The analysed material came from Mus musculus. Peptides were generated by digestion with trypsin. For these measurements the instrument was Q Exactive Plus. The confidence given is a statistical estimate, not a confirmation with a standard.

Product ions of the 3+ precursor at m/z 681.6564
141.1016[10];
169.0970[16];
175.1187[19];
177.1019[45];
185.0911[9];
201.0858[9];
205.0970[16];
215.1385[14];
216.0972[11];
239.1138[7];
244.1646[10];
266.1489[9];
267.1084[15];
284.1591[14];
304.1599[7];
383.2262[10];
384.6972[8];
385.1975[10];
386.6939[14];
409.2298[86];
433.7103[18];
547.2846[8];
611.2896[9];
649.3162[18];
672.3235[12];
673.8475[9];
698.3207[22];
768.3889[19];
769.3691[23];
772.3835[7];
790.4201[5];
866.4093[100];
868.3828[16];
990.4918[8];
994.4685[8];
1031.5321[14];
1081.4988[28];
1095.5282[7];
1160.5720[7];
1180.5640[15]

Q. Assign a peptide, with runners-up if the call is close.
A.
  GFSSSNPSVVSQPASSDPHR (99%)

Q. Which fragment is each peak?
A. 866.4093: y8 | 409.2298: y3 | 177.1019: a2 | 1081.4988: y10 | 698.3207: y6 | 175.1187: y1 | 433.7103: y8++ | 169.0970: internal PA | 205.0970: b2 | 1180.5640: y11 | 284.1591: internal PSV | 216.0972: internal SQ | 383.2262: internal PSVV | 141.1016: internal PA-CO | 266.1489: internal PSV-H2O | 185.0911: internal PS | 611.2896: y5 | 994.4685: y9

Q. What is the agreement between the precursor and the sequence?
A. Referenced to the computed m/z of 681.6557, the error is +1.0 ppm.

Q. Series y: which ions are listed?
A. y1, y3, y5, y6, y8, y9, y10 and y11.

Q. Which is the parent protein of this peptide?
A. Disabled homolog 2 (Dab2, P98078), residues 739 to 758.